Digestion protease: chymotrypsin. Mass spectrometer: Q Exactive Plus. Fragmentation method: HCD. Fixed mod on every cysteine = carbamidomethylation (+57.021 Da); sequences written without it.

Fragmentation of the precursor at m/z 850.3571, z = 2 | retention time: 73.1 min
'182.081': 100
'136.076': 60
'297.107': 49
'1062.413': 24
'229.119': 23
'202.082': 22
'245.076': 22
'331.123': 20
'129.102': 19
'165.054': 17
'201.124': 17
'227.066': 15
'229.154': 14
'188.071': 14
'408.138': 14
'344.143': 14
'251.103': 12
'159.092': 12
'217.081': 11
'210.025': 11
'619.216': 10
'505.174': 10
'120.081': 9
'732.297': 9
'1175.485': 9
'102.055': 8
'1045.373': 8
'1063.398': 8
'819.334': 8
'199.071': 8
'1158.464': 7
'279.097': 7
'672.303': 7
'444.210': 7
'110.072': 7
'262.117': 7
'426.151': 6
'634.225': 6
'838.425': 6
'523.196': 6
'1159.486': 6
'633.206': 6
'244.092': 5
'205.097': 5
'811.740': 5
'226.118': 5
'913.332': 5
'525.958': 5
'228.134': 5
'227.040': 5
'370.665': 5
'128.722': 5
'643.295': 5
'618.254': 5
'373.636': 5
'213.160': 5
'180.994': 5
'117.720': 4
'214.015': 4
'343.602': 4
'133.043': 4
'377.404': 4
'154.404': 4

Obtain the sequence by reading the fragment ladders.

Precursor record: m/z 850.3571 | charge 2+ | neutral mass 1698.700 Da.

y ions, from the C-terminus, starting at water plus a proton (19.018):
y1 182.081: +163.063 = Y
y2 297.107: +115.026 = D
y3 426.151: +129.044 = E
Delta mass, final y ion to intact peptide (MH+): 1273.56 = residues not identified by this step

b series, N-terminal residue first, counted from a proton (1.007):
b2 202.082: +201.075 = a gap that fits N + S (order open)
b3 331.123: +129.041 = E
b4 444.210: +113.087 = L/I
b6 672.303: +228.093 = a gap that fits D + L/I, or E + V, or M + P, or N + N (order open)
b7 819.334: +147.031 = M(+15.99)
b9 1062.413: +243.079 = a gap that fits D + Q, or E + N (order open)
b10 1175.485: +113.072 = L/I

b 1175.485 plus y 426.151 differs from the neutral mass plus two protons by 99.08 = V

Putting the steps together: <gap 201.075>EL<gap 228.093>M(ox)<gap 243.079>LVEDY. This is not a full sequence. Read L as L or I.

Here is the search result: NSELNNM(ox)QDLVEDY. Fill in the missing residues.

201.075 = NS (calculated 201.075)
228.093 = NN (calculated 228.086)
243.079 = QD (calculated 243.086)
Peptide mass: 1698.704 Da (calculated).

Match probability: 0.99
Ions assigned: [(182.081, "y1"), (136.076, "immonium Y"), (297.107, "y2"), (1062.413, "b9"), (229.119, "int(DL)"), (202.082, "b2"), (245.076, "int(ED)"), (331.123, "b3"), (201.124, "int(DL-CO)"), (227.066, "int(ED-H2O)"), (408.138, "y3-H2O"), (344.143, "int(VED)"), (217.081, "int(SE)"), (505.174, "int(NM(ox)QD)"), (1175.485, "b10"), (102.055, "immonium E"), (1045.373, "b9-NH3"), (819.334, "b7"), (199.071, "int(SE-H2O)"), (1158.464, "b10-NH3"), (279.097, "y2-H2O"), (672.303, "b6"), (444.210, "b4"), (426.151, "y3"), (244.092, "int(QD)"), (228.134, "int(LN)"), (213.160, "int(LV)")]